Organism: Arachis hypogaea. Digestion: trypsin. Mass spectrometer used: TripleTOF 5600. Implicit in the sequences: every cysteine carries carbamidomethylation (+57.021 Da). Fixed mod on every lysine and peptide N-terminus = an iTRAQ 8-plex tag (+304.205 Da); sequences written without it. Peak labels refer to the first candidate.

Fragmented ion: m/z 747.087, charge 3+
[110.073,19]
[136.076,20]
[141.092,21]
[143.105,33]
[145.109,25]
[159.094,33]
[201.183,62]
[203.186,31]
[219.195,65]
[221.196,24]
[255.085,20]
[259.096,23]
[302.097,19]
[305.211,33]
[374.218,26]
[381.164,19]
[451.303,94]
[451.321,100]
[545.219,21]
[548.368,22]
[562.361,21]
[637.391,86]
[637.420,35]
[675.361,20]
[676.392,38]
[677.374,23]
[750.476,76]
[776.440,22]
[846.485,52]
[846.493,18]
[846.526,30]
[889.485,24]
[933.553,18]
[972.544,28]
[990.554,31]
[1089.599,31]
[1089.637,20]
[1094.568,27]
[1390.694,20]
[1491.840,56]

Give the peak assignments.
y1 (451.321), y2 (637.391), y3 (750.476), b3 (562.361), b4 (676.392), b6 (846.493), b8 (990.554), b9 (1089.637), b12 (1390.694), b8-H2O (972.544), DGE internal (302.097), immonium W (159.094), cleaved tag (305.211)

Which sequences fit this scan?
{"GSLNAVSGVDGEVLWK": "confident"}

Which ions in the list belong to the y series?
y1, y2 and y3.

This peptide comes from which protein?
ER membrane protein complex subunit 1 (Ahy_A10g048168, A0A445B4I2), residues 153 to 168; the same sequence is also encoded elsewhere (other genes: 1).

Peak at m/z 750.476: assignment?
Peak at m/z 750.476, assigned y3: the last 3 residues (LWK), charge 1+.

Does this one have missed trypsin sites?
Zero.